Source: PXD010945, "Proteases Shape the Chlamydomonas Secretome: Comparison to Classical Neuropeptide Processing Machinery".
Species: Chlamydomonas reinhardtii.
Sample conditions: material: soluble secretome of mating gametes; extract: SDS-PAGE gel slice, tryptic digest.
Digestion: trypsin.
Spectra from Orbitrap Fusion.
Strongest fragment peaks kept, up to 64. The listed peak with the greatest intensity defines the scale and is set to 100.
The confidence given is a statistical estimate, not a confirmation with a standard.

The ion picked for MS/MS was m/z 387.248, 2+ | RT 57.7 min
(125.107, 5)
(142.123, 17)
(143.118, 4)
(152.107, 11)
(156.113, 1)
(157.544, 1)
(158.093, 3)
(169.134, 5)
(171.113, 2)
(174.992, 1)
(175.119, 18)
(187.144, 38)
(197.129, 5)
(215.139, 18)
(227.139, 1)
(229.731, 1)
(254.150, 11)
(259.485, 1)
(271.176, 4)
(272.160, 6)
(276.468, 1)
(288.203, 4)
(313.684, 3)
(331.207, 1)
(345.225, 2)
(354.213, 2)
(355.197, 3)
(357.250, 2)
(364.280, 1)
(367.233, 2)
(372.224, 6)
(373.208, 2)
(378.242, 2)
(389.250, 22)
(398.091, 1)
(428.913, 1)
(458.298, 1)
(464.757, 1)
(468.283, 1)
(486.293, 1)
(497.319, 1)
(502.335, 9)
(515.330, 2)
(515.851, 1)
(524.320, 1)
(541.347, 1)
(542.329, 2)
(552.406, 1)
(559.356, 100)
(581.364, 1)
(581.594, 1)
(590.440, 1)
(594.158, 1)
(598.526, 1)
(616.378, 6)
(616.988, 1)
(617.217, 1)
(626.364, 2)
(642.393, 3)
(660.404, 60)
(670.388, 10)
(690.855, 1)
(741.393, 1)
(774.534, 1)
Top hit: LTGITIR
Certainty: 0.99
Theoretical neutral mass: 772.4807 Da
Matched intensity: 77%
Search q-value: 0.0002
Precursor neutral mass: 772.481 Da
Annotation:
- y5, 559.356
- y6, 660.404
- a2, 187.144
- y3, 389.250
- b2, 215.139
- y1, 175.119
- b3-H2O, 254.150
- y4, 502.335
- y3-NH3, 372.224
- b3, 272.160
- b2-H2O, 197.129
- y2-NH3, 271.176
- int(GI-CO), 143.118
- y2, 288.203
- y1-NH3, 158.093
- y6-H2O, 642.393
- y5-NH3, 542.329
- int(TGIT), 373.208
- int(GI), 171.113
- b4-H2O, 367.233
- precursor-H2O++, 378.242
- b5-H2O, 468.283
- y5-H2O, 541.347
- b6-H2O, 581.364
- b5, 486.293
- a5, 458.298